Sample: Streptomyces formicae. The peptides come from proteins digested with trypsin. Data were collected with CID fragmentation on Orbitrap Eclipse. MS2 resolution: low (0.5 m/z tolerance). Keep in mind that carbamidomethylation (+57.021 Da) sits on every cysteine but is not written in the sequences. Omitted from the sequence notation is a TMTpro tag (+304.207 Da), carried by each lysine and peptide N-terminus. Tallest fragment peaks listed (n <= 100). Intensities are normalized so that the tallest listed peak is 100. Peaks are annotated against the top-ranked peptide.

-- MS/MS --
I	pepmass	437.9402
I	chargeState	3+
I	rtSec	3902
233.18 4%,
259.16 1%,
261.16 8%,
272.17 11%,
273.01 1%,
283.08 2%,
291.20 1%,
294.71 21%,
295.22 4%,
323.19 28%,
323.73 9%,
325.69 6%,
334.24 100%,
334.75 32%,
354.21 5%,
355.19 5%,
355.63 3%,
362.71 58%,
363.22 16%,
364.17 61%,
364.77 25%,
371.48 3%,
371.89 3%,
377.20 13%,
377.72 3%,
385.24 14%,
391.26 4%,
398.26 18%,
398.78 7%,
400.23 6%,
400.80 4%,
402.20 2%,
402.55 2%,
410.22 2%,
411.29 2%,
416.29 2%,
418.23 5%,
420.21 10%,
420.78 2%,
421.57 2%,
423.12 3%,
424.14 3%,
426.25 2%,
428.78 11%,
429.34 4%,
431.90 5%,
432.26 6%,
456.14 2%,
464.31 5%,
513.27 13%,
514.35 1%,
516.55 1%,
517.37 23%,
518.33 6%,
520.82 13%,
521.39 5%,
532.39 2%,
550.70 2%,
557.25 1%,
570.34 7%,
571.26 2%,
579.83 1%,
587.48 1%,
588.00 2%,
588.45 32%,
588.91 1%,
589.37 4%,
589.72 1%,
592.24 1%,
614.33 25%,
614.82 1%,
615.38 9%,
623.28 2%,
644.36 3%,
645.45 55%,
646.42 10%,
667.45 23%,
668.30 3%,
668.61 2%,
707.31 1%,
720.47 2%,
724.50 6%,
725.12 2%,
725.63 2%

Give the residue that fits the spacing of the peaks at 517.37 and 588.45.
They sit 71.08 apart, and that matches alanine (A) (residue mass 71.04).

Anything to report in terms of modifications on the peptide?
No, none to report.

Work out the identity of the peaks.
y2 +PR = 272.17, y3 +L = 385.24, y4 +Q = 513.27, y5 +G = 570.34, y6 +P = 667.45, y6++ = 334.24, y7++ +G = 362.71, y8++ +A = 398.26, b1 +L = 418.23, b2 +V = 517.37, b3 +A = 588.45, b3++ = 294.71, b4 +G = 645.45, b7++ +PGQ = 464.31, b8++ +L = 520.82, y4 iso1 = 514.35, b2 iso1 = 518.33, y5 iso1 = 571.26, b4 iso1 = 646.42, y6 iso1 = 668.30

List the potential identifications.
#1 LVAGPGQLPR [very high]